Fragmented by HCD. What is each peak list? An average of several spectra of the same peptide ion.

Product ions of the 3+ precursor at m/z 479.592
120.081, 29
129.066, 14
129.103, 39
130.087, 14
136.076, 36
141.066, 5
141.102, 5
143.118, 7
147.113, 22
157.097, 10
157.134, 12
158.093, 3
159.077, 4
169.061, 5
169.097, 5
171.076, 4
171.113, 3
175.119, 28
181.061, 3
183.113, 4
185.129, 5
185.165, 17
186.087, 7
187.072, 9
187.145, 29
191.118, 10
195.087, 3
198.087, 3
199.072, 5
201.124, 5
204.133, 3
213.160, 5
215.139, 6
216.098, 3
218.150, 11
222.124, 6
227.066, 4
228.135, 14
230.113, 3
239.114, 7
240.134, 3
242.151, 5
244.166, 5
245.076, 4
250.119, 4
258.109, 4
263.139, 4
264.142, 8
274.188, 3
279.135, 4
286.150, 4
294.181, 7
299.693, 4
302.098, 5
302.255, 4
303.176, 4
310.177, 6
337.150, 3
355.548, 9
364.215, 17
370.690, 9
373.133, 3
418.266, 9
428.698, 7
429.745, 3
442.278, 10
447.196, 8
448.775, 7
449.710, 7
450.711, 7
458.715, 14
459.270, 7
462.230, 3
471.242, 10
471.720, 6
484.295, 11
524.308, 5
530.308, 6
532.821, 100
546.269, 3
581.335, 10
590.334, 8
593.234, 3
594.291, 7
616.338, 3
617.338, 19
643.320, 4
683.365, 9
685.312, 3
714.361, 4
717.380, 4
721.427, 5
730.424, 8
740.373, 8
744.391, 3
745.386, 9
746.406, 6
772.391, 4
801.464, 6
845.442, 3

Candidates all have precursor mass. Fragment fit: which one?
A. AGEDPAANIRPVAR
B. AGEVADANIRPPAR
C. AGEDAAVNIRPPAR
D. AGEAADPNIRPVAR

Answer: A, AGEDPAANIRPVAR.

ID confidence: 99%
Labelled peaks:
b2 129.066
y1-NH3 158.093
y1 175.119
a3 230.113
internal-PAA 240.134
b3 258.109
y5^2+ 299.693
internal-GED 302.098
b4 373.133
y4 442.278
y8^2+ 448.775
y9^2+ 484.295
y10-NH3^2+ 524.308
y10^2+ 532.821
y11^2+ 590.334
y13^2+ 683.365